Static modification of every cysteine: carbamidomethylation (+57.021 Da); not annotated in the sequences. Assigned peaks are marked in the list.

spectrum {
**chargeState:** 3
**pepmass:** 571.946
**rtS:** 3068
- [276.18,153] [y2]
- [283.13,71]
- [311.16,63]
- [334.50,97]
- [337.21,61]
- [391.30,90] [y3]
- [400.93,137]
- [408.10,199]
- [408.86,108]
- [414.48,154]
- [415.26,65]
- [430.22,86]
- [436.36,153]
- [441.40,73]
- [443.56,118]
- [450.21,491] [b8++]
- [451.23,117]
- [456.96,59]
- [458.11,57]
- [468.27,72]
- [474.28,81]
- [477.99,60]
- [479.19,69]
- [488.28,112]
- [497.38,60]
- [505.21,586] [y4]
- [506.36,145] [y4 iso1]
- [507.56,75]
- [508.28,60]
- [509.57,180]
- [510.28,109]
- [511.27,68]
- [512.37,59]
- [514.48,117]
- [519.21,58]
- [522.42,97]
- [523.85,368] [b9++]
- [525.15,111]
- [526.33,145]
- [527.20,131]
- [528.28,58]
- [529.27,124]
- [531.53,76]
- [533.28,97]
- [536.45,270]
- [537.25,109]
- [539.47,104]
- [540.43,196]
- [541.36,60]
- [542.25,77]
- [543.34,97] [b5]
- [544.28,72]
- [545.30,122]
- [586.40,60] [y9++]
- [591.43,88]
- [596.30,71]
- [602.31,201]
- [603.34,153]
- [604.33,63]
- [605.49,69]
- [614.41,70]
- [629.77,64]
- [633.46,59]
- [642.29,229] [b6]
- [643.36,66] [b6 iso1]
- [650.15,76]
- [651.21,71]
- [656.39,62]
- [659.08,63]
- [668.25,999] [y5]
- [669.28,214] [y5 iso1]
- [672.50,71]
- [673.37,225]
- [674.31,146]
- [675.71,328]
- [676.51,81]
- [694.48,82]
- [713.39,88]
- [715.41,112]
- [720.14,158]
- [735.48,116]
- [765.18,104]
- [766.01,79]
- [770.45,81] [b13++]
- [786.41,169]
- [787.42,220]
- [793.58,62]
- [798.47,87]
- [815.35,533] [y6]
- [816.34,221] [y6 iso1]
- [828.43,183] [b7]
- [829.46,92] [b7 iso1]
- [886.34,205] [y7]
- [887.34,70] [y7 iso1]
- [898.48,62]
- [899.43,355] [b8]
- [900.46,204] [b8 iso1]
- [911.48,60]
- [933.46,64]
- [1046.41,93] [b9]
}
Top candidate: IAKDDVWAFYNDTR
ID confidence: almost certain, 99%
Alternative assignments: none close
Mods: none | Calculated mass: 1712.8158 Da | Explained intensity: 41% | Backbone bonds with an ion: 9 of 13 | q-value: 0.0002 | Organism: Trypanosoma cruzi | Measured neutral mass: 1712.816 Da | Order taken from the database: I1-D5

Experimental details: The sample originates from Trypanosoma cruzi Dm28c. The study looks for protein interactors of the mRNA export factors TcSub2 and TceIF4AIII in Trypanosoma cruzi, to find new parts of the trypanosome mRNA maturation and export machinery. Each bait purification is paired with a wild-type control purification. Sample conditions: strain: Dm28c; genotype: wild type. Digestion of the proteins employed trypsin. The mass spectrometer used for acquisition was LTQ Orbitrap XL ETD. Fragment tolerance: 0.5 m/z.